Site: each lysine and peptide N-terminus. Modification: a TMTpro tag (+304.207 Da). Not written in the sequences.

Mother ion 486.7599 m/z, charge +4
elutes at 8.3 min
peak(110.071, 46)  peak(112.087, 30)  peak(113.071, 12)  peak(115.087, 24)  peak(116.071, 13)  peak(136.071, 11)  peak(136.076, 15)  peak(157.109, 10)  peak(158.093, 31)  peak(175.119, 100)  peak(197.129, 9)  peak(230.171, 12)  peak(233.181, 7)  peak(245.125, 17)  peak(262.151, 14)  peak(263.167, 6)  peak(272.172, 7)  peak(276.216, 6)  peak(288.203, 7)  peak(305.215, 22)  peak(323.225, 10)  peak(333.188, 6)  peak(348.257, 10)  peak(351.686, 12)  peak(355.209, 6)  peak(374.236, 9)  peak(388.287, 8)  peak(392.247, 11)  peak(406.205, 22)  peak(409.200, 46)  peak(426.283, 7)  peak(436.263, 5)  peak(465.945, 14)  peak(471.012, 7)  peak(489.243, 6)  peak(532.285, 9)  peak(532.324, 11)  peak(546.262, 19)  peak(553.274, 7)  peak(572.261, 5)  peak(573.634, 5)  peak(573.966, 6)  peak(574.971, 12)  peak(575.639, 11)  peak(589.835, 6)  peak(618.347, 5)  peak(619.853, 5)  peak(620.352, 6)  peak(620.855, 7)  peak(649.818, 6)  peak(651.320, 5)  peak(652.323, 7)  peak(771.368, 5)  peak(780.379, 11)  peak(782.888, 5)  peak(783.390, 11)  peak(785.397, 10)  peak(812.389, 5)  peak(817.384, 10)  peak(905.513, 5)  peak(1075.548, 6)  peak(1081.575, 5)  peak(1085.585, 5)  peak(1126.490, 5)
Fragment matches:
175.12 → y1
262.15 → y2
406.21 → y4
426.28 → b3²⁺
532.32 → b5²⁺
589.84 → b6²⁺
157.11 → y1-H2O
158.09 → y1-NH3
245.13 → y2-NH3
489.24 → y5-CH4SO
546.26 → y6-CH4SO
112.09 → immonium R-NH3
305.22 → whole tag
Proposed sequence: KGGPDDRGM(ox)GSSR, probability 99%
Error: -1.8 ppm
Matched intensity: 37%
Backbone bonds with an ion: 6 of 12
Source protein: Eukaryotic translation initiation factor 4H (EIF4H, Q15056)
Taxon: Homo sapiens
Measured neutral mass: 1943.010 Da
Residues whose order the peaks leave open: K1-G3, P4-D5, R7-M9, G10-S11

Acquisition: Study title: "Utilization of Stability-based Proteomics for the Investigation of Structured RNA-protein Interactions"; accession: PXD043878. This one is from Homo sapiens. Recorded for this sample: strain: LNCaP; material: nuclear lysate. The proteins had been digested by trypsin. The spectra come from Orbitrap Exploris 480, and fragmentation was by HCD.